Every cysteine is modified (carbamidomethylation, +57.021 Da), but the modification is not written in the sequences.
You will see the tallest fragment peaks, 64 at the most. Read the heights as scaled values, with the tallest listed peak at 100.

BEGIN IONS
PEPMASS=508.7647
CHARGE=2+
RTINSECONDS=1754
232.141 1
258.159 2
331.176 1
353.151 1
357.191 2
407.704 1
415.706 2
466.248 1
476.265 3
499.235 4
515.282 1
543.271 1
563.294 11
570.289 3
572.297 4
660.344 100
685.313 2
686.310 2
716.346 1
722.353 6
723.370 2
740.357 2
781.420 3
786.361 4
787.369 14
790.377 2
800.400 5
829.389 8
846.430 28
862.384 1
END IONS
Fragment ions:
- 232.141: y2
- 357.191: b3
- 476.265: y4
- 563.294: y5
- 660.344: y6
- 829.389: y7-17
- 846.430: y7
Sequence: AVWPSMIGR
Assignment confidence: 99%
PTMs: none | Elemental formula: C46H73N13O11S | Calculated monoisotopic mass: 1015.5273 Da | Bond coverage: 5 of 8 | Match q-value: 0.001 | Protein match: FAD-binding FR-type domain-containing protein (PDIGIT_LOCUS2282, A0A9W4U7T9) | Location: 200-208 | Observed mass: 1015.515 Da

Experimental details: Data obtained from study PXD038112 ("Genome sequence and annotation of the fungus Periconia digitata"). Organism: Periconia digitata. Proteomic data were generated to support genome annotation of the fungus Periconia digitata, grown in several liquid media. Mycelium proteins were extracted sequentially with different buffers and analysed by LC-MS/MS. Cleavage enzyme: trypsin. The data come from timsTOF Pro.